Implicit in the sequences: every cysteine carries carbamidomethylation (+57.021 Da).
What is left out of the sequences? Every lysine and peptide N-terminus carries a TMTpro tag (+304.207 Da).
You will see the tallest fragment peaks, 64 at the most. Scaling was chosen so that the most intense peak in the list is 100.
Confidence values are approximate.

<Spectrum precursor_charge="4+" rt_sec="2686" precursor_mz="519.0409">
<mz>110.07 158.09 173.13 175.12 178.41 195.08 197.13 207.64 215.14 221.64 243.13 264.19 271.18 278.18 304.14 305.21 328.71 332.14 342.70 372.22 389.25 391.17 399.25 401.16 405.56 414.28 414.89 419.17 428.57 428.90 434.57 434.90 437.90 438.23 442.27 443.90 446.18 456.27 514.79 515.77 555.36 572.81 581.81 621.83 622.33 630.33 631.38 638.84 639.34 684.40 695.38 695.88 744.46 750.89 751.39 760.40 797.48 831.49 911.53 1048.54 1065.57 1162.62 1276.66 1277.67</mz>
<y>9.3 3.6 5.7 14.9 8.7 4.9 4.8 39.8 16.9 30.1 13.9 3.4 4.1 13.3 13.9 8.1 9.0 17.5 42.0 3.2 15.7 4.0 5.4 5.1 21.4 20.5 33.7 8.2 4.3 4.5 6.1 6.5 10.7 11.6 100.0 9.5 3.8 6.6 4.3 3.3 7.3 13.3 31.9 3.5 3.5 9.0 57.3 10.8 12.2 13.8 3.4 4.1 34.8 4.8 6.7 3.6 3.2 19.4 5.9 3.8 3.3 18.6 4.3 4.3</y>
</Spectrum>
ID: HLEINPD[Dehydrated]HSIIETLR, fairly high
Mods: dehydration on D7
Calculated mass: 2072.1339 Da
Error: +0.3 ppm
Explained intensity: 81%
Cleavages seen: 11 of 14
Order not shown by the fragments: D7-H8, I11-E12, T13-L14
Assigned peaks:
| m/z | ion |
|---|---|
| 442.27 | b1 |
| 631.38 | y5 |
| 342.70 | b3^2 |
| 744.46 | y6 |
| 414.89 | b8^3 |
| 581.81 | y10^2 |
| 221.64 | b1^2 |
| 414.28 | a1 |
| 831.49 | y7 |
| 1162.62 | y10 |
| 332.14 | internal PD[Dehydrated]H |
| 215.14 | internal TL |
| 389.25 | y3 |
| 175.12 | y1 |
| 243.13 | internal LE |
| 684.40 | b3 |
| 572.81 | y10-18^2 |
| 278.18 | b2^2 |
| 639.34 | y11^2 iso1 |
| 638.84 | y11^2 |
| 443.90 | b9^3 |
| 110.07 | immonium H |
| 630.33 | y11-17^2 |
| 419.17 | internal PD[Dehydrated]HS |
| 305.21 | whole tag |
| 555.36 | b2 |
| 751.39 | y13-18^2 iso1 |
| 456.27 | b5^2 |
| 911.53 | b5 |
| 399.25 | b4^2 |
| 195.08 | internal PD[Dehydrated] |
| 750.89 | y13-18^2 |
| 197.13 | internal TL-18 |
| 1277.67 | y11 iso1 |
| 514.79 | precursor-17^4 |
| 1276.66 | y11 |
| 695.88 | y12^2 iso1 |
| 271.18 | y2-17 |
| 1048.54 | y9-17 |
| 446.18 | internal NPD[Dehydrated]H |
| 158.09 | y1-17 |
| 622.33 | b8^2 iso1 |
| 621.83 | b8^2 |
| 695.38 | y12^2 |
| 1065.57 | y9 |
| 797.48 | b4 |
| 372.22 | y3-17 |

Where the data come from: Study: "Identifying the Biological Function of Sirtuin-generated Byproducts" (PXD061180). Sample from Homo sapiens. The sample: strain: HCT116; material: cell lysate; extract: soluble fraction after 48-58 °C heat gradient; multiplexed treatments: water control, O-acetyl-ADP-ribose, ADP-ribose, nicotinamide, NAD, AMP (1 mM each). Proteins were digested with trypsin. The fragmentation method was HCD, and the measurements were made on Orbitrap Fusion Lumos.